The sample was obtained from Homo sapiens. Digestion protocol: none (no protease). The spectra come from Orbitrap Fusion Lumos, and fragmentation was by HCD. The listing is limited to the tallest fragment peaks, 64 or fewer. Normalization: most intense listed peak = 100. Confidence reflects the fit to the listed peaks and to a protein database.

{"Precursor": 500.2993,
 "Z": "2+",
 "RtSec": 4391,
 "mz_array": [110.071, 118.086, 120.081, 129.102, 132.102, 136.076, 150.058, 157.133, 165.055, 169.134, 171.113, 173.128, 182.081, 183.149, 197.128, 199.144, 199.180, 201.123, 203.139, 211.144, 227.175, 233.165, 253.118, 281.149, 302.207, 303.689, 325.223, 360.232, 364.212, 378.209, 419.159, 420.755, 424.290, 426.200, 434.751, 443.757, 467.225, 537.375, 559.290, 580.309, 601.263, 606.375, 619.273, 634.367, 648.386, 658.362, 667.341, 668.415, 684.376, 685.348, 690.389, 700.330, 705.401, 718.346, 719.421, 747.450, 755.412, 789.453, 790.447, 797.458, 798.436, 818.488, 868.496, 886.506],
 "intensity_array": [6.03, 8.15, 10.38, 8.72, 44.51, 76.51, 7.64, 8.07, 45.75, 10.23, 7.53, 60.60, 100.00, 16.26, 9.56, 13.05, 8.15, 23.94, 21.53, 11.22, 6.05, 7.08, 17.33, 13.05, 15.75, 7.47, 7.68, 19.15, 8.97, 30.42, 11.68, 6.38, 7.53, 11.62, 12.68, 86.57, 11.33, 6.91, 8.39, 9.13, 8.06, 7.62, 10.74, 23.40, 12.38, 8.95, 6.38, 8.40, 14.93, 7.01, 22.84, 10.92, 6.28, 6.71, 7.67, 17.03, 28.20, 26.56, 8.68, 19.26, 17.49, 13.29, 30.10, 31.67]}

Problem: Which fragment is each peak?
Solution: 132.102 y1, 203.139 y2, 690.389 y6, 789.453 y7, 886.506 y8, 443.757 y8++, 211.144 b2, 537.375 b5, 668.415 b6, 797.458 b7, 868.496 b8, 434.751 b8++, 183.149 a2, 325.223 int(PVK), 424.290 int(PVKV), 684.376 int(PVKVME)

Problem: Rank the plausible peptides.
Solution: LPVKVMEAL
Probability correct: 99%

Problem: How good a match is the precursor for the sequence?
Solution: Calculated m/z: 500.2990; error: +0.6 ppm.